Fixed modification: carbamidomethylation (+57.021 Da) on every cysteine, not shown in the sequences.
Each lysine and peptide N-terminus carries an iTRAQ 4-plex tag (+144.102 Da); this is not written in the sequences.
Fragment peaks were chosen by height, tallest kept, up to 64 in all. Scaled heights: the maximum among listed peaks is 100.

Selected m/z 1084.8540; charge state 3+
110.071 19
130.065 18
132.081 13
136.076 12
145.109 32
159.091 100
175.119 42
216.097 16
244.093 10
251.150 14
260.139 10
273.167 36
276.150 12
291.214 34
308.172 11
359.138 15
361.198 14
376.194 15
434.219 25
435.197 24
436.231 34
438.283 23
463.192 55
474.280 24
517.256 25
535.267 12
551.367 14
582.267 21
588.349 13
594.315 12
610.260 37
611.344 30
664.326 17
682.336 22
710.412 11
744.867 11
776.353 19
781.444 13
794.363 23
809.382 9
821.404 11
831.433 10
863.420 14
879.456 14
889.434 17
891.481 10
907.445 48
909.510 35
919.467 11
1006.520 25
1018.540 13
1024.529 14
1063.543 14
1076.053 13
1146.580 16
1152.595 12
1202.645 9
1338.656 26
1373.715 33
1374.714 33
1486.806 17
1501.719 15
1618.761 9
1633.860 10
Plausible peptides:
1. QYPCTLVGTWNTWYGEQDQAVHLWR (0.99)
Modified residues: only the fixed ones; Formula: C146[13C]3H210N39[15N]O41S; Monoisotopic mass: 3251.5369 Da; Explained intensity: 55%; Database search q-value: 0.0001; Organism: Mus musculus; Observed mass: 3251.540 Da; Residues whose order the peaks leave open: P3-T5, T9-W13, G15-E16
Annotation:
imm. H	110.071
imm. Y	136.076
intact tag	145.109
imm. W	159.091
y1	175.119
int. NT	216.097
int. QD	244.093
int. HL	251.150
b1	273.167
int. AVH	308.172
int. PCT	359.138
y2	361.198
b2	436.231
y3	474.280
y4-NH3	594.315
y4	611.344
y5	710.412
b5-H2O	776.353
y6	781.444
b5	794.363
a6	879.456
b6-H2O	889.434
b6	907.445
y7	909.510
b7	1006.520
y8	1024.529
b8	1063.543
b9-H2O	1146.580
y9	1152.595
y11	1338.656
y12	1501.719

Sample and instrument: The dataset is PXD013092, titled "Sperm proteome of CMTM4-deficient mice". The biological source of the sample is Mus musculus. Proteins were proteolysed with trypsin. MS instrument: Q Exactive.